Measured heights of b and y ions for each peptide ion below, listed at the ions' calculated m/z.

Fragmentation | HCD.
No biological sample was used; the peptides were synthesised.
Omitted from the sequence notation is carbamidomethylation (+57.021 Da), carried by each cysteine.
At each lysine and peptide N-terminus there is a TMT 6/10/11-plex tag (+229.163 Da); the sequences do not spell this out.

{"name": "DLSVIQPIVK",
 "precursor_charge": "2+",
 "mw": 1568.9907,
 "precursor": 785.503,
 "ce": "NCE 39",
 "ions": [[345.197,900,"b_1"],[376.276,870,"y_1"],[458.281,390,"b_2"],[475.344,510,"y_2"],[545.313,1000,"b_3"],[588.428,90,"y_3"],[644.382,880,"b_4"],[685.481,910,"y_4"],[757.466,480,"b_5"],[813.540,110,"y_5"],[885.524,380,"b_6"],[926.624,100,"y_6"],[982.577,20,"b_7"],[1025.692,30,"y_7"],[1095.661,40,"b_8"],[1112.724,40,"y_8"],[1194.729,20,"b_9"],[1225.808,20,"y_9"]]}

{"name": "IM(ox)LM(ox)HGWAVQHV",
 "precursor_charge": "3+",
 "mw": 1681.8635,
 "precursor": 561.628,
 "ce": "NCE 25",
 "ions": [[255.145,522,"y_2"],[383.204,43,"y_3"],[444.238,261,"b_5++"],[467.238,174,"y_8++"],[472.748,348,"b_6++"],[482.272,43,"y_4"],[553.309,174,"y_5"],[565.788,217,"b_7++"],[601.307,348,"b_8++"],[603.374,304,"b_3"],[650.841,435,"b_9++"],[714.870,1000,"b_10++"],[739.389,130,"y_6"],[750.409,87,"b_4"],[796.410,261,"y_7"]]}

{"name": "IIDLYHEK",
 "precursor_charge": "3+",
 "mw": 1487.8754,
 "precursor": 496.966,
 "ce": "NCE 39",
 "ions": [[321.692,230,"y_3++"],[343.254,150,"b_1"],[376.276,300,"y_1"],[403.224,20,"y_4++"],[456.338,100,"b_2"],[505.318,520,"y_2"],[571.365,1000,"b_3"],[642.377,190,"y_3"],[684.449,320,"b_4"],[805.441,40,"y_4"],[847.513,130,"b_5"]]}

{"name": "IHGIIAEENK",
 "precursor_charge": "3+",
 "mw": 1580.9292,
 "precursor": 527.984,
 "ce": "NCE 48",
 "ions": [[240.660,1000,"b_2++"],[269.171,560,"b_3++"],[325.713,100,"b_4++"],[343.254,590,"b_1"],[376.276,250,"y_1"],[382.255,20,"b_5++"],[480.313,290,"b_2"],[490.319,240,"y_2"],[537.335,960,"b_3"],[619.361,110,"y_3"],[650.419,210,"b_4"],[748.404,50,"y_4"],[763.503,20,"b_5"],[819.441,60,"y_5"]]}

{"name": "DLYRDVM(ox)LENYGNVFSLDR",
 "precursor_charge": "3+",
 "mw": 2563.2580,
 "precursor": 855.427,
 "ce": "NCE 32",
 "ions": [[175.119,1000,"y_1"],[345.197,200,"b_1"],[446.740,600,"b_5++"],[569.792,100,"b_7++"],[637.330,200,"y_5"],[690.855,200,"b_9++"],[747.877,200,"b_10++"],[829.408,200,"b_11++"],[857.919,100,"b_12++"],[907.463,400,"y_8"],[914.940,300,"b_13++"],[964.475,200,"b_14++"],[1070.526,100,"y_9"],[1184.569,100,"y_10"],[1195.580,200,"b_18++"]]}

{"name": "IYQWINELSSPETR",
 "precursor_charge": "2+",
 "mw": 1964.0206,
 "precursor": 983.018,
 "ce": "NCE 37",
 "ions": [[175.119,300,"y_1"],[276.167,560,"y_2"],[343.254,1000,"b_1"],[405.209,20,"y_3"],[502.262,280,"y_4"],[506.318,570,"b_2"],[589.294,140,"y_5"],[634.376,830,"b_3"],[676.326,190,"y_6"],[789.410,350,"y_7"],[820.456,540,"b_4"],[918.453,120,"y_8"],[933.540,310,"b_5"],[1032.496,360,"y_9"],[1047.583,160,"b_6"],[1145.580,310,"y_10"],[1176.625,290,"b_7"],[1289.709,120,"b_8"],[1331.659,340,"y_11"],[1376.741,80,"b_9"],[1459.718,200,"y_12"],[1463.773,40,"b_10"],[1622.781,420,"y_13"],[1689.869,20,"b_12"]]}

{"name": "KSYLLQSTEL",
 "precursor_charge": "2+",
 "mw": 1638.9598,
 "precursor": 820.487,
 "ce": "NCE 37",
 "ions": [[132.102,72,"y_1"],[261.145,43,"y_2"],[362.192,29,"y_3"],[532.349,1000,"b_5++"],[587.428,261,"b_1"],[596.379,986,"b_6++"],[639.895,304,"b_7++"],[674.460,145,"b_2"],[690.419,58,"b_8++"],[754.940,43,"b_9++"],[837.523,290,"b_3"],[950.608,362,"b_4"],[1063.692,203,"b_5"],[1191.750,87,"b_6"],[1278.782,14,"b_7"]]}

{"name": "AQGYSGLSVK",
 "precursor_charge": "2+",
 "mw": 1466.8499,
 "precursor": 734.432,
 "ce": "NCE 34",
 "ions": [[301.207,690,"b_1"],[376.276,1000,"y_1"],[429.266,490,"b_2"],[475.344,310,"y_2"],[486.287,310,"b_3"],[562.376,530,"y_3"],[649.351,480,"b_4"],[675.460,70,"y_4"],[732.482,340,"y_5"],[736.383,310,"b_5"],[793.404,310,"b_6"],[819.514,550,"y_6"],[906.488,410,"b_7"],[982.577,240,"y_7"],[993.520,550,"b_8"],[1039.599,610,"y_8"],[1092.589,370,"b_9"],[1167.657,470,"y_9"]]}

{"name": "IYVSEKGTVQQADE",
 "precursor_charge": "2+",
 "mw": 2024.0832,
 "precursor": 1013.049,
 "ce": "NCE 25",
 "ions": [[343.254,170,"b_1"],[462.183,40,"y_4"],[506.318,100,"b_2"],[590.242,120,"y_5"],[605.386,120,"b_3"],[668.897,40,"b_8++"],[689.310,20,"y_6"],[692.418,40,"b_4"],[718.432,120,"b_9++"],[782.461,270,"b_10++"],[821.461,90,"b_5"],[841.925,30,"y_13++"],[846.490,430,"b_11++"],[847.379,40,"y_8"],[882.009,410,"b_12++"],[939.522,1000,"b_13++"],[1178.719,60,"b_6"],[1204.637,60,"y_9"],[1336.788,20,"b_8"],[1420.712,60,"y_11"],[1435.856,60,"b_9"],[1519.780,40,"y_12"]]}

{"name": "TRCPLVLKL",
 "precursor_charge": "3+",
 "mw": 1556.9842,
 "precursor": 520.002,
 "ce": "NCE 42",
 "ions": [[132.102,173,"y_1"],[244.163,479,"b_2++"],[324.178,224,"b_3++"],[372.705,112,"b_4++"],[429.247,531,"b_5++"],[478.781,490,"b_6++"],[487.319,255,"b_2"],[489.360,877,"y_2"],[535.323,184,"b_7++"],[602.444,1000,"y_3"],[614.394,61,"y_8++"],[701.512,337,"y_4"],[814.596,92,"y_5"],[857.486,143,"b_5"],[911.649,184,"y_6"],[956.555,173,"b_6"],[1069.639,133,"b_7"],[1071.680,92,"y_7"]]}

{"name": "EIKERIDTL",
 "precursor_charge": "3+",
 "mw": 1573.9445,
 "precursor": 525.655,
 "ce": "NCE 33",
 "ions": [[132.102,333,"y_1"],[233.150,444,"y_2"],[359.213,222,"b_1"],[415.281,555,"b_3++"],[479.802,1000,"b_4++"],[552.335,111,"y_7++"],[557.853,111,"b_5++"],[608.877,333,"y_8++"],[617.362,222,"y_5"]]}

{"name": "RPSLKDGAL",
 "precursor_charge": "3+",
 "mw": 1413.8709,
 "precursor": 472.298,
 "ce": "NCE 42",
 "ions": [[132.102,1000,"y_1"],[193.639,476,"b_1++"],[203.139,381,"y_2"],[285.682,238,"b_3++"],[342.224,95,"b_4++"],[515.311,191,"y_8++"],[520.853,143,"b_5++"],[570.356,572,"b_3"],[578.366,238,"b_6++"],[606.877,238,"b_7++"],[683.440,572,"b_4"],[732.445,286,"y_5"],[845.529,95,"y_6"],[932.561,95,"y_7"],[1029.614,286,"y_8"]]}

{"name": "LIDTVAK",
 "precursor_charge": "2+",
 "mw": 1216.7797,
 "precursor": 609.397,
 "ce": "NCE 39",
 "ions": [[343.254,1000,"b_1"],[376.276,520,"y_1"],[447.313,620,"y_2"],[456.338,400,"b_2"],[546.381,250,"y_3"],[571.365,970,"b_3"],[647.429,780,"y_4"],[672.413,330,"b_4"],[762.456,410,"y_5"],[771.481,280,"b_5"],[842.518,160,"b_6"],[875.540,330,"y_6"]]}